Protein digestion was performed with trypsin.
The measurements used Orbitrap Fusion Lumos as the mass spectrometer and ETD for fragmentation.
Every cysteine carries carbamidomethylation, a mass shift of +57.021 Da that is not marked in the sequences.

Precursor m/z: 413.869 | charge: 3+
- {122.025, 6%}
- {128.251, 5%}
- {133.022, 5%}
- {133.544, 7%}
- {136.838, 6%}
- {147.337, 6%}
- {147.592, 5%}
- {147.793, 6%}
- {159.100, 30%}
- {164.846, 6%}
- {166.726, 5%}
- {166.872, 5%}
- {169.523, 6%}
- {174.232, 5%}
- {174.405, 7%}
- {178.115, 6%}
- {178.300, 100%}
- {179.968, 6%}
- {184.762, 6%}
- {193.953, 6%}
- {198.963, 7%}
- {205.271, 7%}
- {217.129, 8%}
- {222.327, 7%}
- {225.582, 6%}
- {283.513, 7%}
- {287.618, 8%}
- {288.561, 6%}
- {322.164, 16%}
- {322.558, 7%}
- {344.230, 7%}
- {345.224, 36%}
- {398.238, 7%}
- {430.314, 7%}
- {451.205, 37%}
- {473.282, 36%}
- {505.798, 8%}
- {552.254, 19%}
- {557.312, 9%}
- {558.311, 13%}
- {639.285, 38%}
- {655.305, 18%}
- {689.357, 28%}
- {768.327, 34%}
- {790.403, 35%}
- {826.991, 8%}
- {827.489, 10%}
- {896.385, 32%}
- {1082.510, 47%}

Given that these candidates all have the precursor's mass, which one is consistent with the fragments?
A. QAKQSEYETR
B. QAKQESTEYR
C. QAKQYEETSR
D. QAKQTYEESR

Answer: B (QAKQESTEYR).

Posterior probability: 0.99
Ion assignments:
159.100: z(1)+
217.129: c(2)+
322.164: z(2)+
345.224: c(3)+
451.205: z(3)+
473.282: c(4)+
552.254: z(4)+
639.285: z(5)+
655.305: y(5)+
689.357: c(6)+
768.327: z(6)+
790.403: c(7)+
896.385: z(7)+
1082.510: c(9)+